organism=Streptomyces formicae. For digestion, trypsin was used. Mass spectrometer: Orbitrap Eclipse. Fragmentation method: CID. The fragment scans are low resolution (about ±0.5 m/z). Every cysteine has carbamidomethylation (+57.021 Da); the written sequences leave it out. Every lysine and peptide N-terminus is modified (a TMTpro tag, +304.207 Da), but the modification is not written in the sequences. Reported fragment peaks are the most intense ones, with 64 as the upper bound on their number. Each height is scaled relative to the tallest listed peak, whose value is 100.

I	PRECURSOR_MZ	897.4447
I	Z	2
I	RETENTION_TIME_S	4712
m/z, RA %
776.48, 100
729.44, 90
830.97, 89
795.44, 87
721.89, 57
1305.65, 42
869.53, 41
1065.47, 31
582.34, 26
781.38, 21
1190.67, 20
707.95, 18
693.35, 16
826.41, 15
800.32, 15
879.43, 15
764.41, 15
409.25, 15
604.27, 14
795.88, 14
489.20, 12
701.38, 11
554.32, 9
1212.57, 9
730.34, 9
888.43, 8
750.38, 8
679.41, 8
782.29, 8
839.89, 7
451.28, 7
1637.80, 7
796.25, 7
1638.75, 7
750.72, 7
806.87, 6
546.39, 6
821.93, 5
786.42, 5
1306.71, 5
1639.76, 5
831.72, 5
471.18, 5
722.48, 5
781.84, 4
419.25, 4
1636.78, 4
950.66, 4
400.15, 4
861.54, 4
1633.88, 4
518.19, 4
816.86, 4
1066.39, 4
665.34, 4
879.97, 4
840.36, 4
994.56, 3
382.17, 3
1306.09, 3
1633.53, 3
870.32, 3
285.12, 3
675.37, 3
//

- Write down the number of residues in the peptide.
  14 residues in total.

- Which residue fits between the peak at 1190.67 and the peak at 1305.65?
  The gap is 114.98, which matches aspartate (D), residue mass 115.03.

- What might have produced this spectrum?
  1. GGYFPAPPVDHFAD [secure, 99%]

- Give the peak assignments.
  419.25 b2
471.18 y4-H2O
489.20 y4
554.32 a3
582.34 b3
604.27 y5
679.41 y12-H2O++
701.38 a4
707.95 y13-H2O++
721.89 b11++
729.44 b4
730.34 b4 isotope
795.44 b12++
800.32 y7
826.41 b5
830.97 b13++
869.53 a6
879.43 b6-H2O or y8-H2O
888.43 precursor-H2O++
994.56 b7
1065.47 y10
1066.39 y10 isotope
1190.67 b9
1212.57 y11
1305.65 b10

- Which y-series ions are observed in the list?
  y4, y5, y7, y10 and y11.